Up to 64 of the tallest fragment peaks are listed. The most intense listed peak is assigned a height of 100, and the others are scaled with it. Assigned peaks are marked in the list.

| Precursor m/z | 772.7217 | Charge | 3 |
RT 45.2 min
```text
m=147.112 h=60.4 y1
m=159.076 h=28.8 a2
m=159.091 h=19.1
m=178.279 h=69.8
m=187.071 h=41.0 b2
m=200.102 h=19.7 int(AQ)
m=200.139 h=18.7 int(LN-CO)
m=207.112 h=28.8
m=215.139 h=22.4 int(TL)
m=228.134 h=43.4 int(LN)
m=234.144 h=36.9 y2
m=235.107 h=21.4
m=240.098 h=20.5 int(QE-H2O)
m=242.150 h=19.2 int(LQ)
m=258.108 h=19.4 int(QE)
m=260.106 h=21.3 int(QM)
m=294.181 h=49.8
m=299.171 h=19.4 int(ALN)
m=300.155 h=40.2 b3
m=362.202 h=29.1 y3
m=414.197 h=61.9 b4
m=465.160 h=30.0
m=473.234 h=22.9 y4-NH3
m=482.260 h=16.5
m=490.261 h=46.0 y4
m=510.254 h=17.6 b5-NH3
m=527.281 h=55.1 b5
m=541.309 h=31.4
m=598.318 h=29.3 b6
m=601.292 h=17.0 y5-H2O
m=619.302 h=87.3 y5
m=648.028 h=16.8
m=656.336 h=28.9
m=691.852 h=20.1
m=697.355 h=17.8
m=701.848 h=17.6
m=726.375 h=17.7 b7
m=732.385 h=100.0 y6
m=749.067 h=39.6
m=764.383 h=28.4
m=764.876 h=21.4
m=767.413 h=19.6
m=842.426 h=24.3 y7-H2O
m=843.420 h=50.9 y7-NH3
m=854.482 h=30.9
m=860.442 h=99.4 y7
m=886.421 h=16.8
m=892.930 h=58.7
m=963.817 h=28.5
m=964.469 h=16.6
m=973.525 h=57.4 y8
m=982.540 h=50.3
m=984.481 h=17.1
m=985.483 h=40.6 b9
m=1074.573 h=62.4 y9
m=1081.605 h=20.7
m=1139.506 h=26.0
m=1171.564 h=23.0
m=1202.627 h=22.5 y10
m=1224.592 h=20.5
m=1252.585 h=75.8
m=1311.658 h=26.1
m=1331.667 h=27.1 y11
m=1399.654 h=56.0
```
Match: DALNLAQMQEQTLQLEQQSK - firm, 99%
Elemental formula: C96H162N28O36S
Calculated monoisotopic mass: 2315.1427 Da
Intensity explained: 58%
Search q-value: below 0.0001

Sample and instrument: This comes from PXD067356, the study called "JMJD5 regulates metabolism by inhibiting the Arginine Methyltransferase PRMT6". The study covers Homo sapiens and Mus musculus. Conditions of this sample: genotype: JMJD5 wild type. The peptides result from digestion with trypsin. Instrument: Orbitrap Fusion Lumos, HCD.